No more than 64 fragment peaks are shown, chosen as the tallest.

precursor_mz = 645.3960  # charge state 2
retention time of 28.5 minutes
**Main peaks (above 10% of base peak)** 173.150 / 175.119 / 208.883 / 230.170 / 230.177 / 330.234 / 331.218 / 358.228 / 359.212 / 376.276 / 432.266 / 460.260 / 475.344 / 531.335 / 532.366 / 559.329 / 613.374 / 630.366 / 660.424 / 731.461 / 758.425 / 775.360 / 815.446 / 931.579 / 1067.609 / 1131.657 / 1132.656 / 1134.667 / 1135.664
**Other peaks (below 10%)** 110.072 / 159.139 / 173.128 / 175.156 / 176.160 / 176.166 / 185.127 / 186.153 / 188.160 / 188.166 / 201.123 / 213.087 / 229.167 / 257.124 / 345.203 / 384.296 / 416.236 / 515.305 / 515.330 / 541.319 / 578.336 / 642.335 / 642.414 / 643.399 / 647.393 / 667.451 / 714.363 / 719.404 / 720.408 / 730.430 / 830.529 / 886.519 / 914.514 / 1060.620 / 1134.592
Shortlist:
#1 (tmt)-ETVAQGVK(tmt) (confidence 99%)
PTMs: a TMT 6/10/11-plex tag on the N-terminus and a TMT 6/10/11-plex tag on K8 | Calculated mass: 1288.7756 Da | Error: +1.4 ppm | Bond coverage: 7 of 7 | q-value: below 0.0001 | Protein: Protein SAAL1 (SAAL1, Q96ER3) | Residues: 414-421 | Species: Homo sapiens | Observed mass: 1288.777 Da
Labelled peaks: 173.128 (int. TV-CO); 201.123 (int. TV); 230.170 (intact tag); 257.124 (int. AQG); 331.218 (a1); 359.212 (b1); 376.276 (y1); 432.266 (a2); 460.260 (b2); 475.344 (y2); 531.335 (a3); 532.366 (y3); 541.319 (b3-H2O); 559.329 (b3); 630.366 (b4); 642.414 (y4-H2O); 643.399 (y4-NH3); 660.424 (y4); 730.430 (a5); 731.461 (y5); 758.425 (b5); 815.446 (b6); 830.529 (y6); 886.519 (a7); 914.514 (b7); 931.579 (y7)

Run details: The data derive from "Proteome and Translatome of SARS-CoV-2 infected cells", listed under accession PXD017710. The analysed material came from Homo sapiens. Protease: trypsin. The measurements used Q Exactive HF as the mass spectrometer and HCD for fragmentation.